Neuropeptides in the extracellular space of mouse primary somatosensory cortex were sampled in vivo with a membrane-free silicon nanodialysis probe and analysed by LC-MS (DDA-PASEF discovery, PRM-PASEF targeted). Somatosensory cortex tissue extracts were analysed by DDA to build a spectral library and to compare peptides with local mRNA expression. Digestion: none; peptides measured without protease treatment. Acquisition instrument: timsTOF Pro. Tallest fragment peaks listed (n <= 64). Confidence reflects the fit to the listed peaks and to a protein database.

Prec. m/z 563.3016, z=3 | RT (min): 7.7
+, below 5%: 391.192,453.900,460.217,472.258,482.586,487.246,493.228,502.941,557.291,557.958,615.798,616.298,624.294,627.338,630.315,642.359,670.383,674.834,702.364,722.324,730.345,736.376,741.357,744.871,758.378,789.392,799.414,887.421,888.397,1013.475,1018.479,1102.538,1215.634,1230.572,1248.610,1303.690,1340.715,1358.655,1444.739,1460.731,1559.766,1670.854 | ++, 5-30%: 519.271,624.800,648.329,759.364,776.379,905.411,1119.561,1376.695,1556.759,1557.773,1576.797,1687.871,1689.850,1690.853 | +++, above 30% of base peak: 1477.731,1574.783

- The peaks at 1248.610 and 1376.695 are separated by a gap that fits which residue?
  Subtraction gives 128.085, which matches the residue mass of lysine (K) (128.095).

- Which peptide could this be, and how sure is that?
  1. LPTKETIEQEKRSE - 99%

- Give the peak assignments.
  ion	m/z
y3	391.192
y5	648.329
y6	776.379
y9	1119.561
y10	1248.610
y10^2	624.800
y11	1376.695
y12	1477.731
y13	1574.783
b6	670.383
y5-18	630.315
y6-18	758.378
y6-17	759.364
y7-18	887.421
y7-17	888.397
y9-17	1102.538
y10-18	1230.572
y10-18^2	615.798
y10-17^2	616.298
y12-17	1460.731
y13-17	1557.773
prec-18^3	557.291
prec	1687.871

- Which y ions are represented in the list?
  y3, y5, y6, y9, y10, y11, y12 and y13.